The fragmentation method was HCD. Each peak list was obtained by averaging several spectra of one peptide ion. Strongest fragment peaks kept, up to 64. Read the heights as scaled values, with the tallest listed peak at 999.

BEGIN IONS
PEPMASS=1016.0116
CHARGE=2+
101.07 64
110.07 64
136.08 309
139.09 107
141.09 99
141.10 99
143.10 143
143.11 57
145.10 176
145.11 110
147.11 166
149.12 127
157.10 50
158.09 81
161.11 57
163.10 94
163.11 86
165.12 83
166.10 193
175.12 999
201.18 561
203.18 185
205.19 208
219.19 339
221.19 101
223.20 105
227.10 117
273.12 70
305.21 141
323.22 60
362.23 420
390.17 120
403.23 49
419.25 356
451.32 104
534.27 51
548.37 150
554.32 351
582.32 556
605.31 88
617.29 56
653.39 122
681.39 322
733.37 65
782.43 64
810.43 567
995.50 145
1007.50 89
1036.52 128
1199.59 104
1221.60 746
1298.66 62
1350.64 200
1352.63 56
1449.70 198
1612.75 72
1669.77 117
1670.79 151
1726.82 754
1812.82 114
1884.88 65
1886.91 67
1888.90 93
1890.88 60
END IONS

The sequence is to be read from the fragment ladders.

Precursor m/z 1016.0116, charge 2+, neutral mass 2030.009 Da.

y-ion ladder, read starting at the C-terminus, from H2O plus a proton (19.018):
y1 175.12: +156.10 = R
y3 403.23: +228.11 = a gap that fits D + L/I, or E + V, or M + P (order open)
y4 534.27: +131.04 = M
y5 605.31: +71.04 = A
y6 733.37: +128.06 = Q
y8 995.50: +262.13 = a gap that fits V + Y (order open)
y10 1221.60: +226.10 = a gap that fits E + P (order open)
y11 1350.64: +129.04 = E
y12 1449.70: +99.06 = V
y13 1612.75: +163.05 = Y
y14 1669.77: +57.02 = G
Delta mass, final y ion to intact peptide (MH+): 361.25 = G with the terminal +304.21

The b ladder begins at 1.007 (a proton) and is read from the N-terminus:
b1 362.23: +361.22 = G with the terminal +304.21
b2 419.25: +57.02 = G
b3 582.32: +163.07 = Y
b4 681.39: +99.07 = V
b5 810.43: +129.04 = E
b7 1036.52: +226.09 = a gap that fits E + P (order open)
b8 1199.59: +163.07 = Y
b9 1298.66: +99.07 = V

Result: [+304.2054]-GGYVE[gap 226.09]YVQAM[gap 228.11]R, incomplete where a mass is shown.

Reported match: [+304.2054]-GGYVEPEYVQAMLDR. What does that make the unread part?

226.09: PE, 226.095 by calculation
228.11: LD, 228.111 by calculation
Its calculated mass is 2030.009 Da, and the precursor gives 2030.009.

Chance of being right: 99%
Ion assignments: 101.07: imm Q, 136.08: imm Y, 158.09: y1-NH3, 175.12: y1, 227.10: internal-EP, 273.12: y2-NH3, 305.21: cleaved tag, 362.23: b1, 390.17: internal-PEY, 403.23: y3, 419.25: b2, 534.27: y4, 554.32: a3, 582.32: b3, 605.31: y5, 617.29: internal-PEYVQ, 653.39: a4, 681.39: b4, 733.37: y6, 782.43: a5, 810.43: b5, 995.50: y8, 1007.50: p-NH3^2, 1036.52: b7, 1199.59: b8, 1221.60: y10, 1298.66: b9, 1350.64: y11, 1449.70: y12, 1612.75: y13, 1669.77: y14, 1670.79: y14 iso1